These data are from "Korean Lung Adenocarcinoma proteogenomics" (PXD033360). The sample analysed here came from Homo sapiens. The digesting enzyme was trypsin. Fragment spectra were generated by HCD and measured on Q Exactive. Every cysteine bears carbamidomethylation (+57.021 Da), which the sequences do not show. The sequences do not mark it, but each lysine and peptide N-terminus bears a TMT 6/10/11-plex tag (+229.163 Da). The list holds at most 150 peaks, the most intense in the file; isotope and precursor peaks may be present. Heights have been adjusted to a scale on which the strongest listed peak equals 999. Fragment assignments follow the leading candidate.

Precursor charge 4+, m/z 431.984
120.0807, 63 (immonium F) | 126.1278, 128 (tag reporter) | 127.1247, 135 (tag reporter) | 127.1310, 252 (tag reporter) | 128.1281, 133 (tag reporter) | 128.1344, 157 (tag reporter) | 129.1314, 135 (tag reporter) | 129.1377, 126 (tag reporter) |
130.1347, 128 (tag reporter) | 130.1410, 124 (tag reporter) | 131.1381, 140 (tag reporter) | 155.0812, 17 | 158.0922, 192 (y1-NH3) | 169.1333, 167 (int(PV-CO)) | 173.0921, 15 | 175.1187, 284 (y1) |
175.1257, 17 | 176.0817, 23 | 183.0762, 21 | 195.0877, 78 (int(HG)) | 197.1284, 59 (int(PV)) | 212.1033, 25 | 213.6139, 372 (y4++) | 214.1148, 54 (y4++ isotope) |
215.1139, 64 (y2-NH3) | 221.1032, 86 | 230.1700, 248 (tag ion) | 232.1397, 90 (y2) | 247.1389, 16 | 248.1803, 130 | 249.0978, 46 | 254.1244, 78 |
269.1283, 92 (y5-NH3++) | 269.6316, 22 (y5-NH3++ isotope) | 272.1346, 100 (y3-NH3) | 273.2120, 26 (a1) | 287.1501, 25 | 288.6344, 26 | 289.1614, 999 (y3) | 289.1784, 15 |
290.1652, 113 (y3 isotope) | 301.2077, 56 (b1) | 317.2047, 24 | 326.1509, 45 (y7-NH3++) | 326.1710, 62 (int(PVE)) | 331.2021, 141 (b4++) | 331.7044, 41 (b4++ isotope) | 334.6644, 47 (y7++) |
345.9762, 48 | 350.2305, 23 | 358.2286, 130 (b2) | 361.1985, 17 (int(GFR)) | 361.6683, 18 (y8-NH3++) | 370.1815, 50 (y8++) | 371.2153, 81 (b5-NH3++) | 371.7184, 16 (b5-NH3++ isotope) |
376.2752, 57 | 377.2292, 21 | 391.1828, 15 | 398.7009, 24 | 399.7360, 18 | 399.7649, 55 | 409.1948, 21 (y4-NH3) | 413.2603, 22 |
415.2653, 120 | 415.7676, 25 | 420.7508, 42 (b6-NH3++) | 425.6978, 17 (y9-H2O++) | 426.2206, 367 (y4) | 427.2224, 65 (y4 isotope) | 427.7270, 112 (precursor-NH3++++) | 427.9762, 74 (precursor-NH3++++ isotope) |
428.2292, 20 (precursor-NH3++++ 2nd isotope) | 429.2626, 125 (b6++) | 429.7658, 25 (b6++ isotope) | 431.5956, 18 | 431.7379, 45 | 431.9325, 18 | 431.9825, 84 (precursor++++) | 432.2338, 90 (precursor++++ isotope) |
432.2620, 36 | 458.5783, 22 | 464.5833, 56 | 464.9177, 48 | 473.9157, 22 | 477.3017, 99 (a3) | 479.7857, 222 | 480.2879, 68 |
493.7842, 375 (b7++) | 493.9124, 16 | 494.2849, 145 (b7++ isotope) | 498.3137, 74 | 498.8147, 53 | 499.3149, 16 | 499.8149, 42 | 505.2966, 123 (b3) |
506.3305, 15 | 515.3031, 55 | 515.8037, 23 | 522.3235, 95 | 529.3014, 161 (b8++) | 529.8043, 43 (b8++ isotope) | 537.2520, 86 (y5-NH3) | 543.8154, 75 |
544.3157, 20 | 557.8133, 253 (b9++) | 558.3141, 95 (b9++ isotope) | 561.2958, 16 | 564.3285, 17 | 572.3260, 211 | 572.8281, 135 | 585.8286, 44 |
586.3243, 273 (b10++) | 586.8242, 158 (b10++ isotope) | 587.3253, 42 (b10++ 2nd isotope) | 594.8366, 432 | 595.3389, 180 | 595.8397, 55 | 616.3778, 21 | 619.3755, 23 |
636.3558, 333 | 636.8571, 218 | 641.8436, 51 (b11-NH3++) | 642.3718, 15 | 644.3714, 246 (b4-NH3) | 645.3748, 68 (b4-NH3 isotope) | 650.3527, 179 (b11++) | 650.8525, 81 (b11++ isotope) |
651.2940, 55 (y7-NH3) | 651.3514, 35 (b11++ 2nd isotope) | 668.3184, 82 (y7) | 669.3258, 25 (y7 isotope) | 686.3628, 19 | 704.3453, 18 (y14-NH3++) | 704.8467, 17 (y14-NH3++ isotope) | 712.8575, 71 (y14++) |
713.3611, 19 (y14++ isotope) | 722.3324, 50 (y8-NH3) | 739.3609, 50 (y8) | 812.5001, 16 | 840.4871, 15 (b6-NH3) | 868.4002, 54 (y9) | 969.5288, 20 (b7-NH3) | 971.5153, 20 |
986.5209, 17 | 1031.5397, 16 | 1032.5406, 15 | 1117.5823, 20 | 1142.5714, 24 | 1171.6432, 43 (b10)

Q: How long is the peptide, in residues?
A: Length: 15 residues.

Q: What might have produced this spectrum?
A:
1) AGFRPVEAGGQHGGR	high

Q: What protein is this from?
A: Protein CASC3 (CASC3, O15234), residues 324 to 338.

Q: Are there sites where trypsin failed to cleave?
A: Missed sites: 0.